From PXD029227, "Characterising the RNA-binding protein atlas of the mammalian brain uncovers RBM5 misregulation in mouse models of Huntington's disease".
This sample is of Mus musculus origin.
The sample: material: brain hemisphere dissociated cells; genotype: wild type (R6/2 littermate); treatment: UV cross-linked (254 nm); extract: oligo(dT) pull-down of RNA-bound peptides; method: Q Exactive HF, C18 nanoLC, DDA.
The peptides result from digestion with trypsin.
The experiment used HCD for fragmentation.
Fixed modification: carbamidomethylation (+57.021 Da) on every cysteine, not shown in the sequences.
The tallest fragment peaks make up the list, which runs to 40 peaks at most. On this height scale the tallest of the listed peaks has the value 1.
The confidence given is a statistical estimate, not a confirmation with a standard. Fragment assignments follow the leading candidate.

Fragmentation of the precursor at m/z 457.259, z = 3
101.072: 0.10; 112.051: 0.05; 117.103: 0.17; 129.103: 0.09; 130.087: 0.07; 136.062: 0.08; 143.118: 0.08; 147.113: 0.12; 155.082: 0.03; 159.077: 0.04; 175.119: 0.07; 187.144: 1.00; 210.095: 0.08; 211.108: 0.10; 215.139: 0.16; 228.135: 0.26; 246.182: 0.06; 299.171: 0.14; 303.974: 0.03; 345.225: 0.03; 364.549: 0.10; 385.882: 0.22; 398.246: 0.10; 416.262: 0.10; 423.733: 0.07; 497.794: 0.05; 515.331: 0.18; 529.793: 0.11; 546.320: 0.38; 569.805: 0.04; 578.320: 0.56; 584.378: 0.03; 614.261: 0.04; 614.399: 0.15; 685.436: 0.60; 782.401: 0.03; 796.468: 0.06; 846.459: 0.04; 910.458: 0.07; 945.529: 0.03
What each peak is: 147.113 = y1+ +K | 246.182 = y2+ +V | 584.378 = y5+ +PIQ | 529.793 = y9++ | 578.320 = y10++ +P | 385.882 = y10+++ | 215.139 = b2+ +TL | 129.103 = y1-H2O+ | 130.087 = y1-NH3+ | 497.794 = y9-CH4SO++ | 546.320 = y10-CH4SO++ | 569.805 = y10-NH3++ | 187.144 = a2+ | 101.072 = immonium Q
Possible sequences:
1) TLPGM(+15.99)NRPIQVK (fairly confident, 85%)
Modifications: oxidation on M5; Molecular formula: C59H104N18O17S; Intensity explained: 52%; Backbone bonds with an ion: 5 of 11; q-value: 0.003; Order not fixed by the main ion series: T1-L2, G4-R7, P8-Q10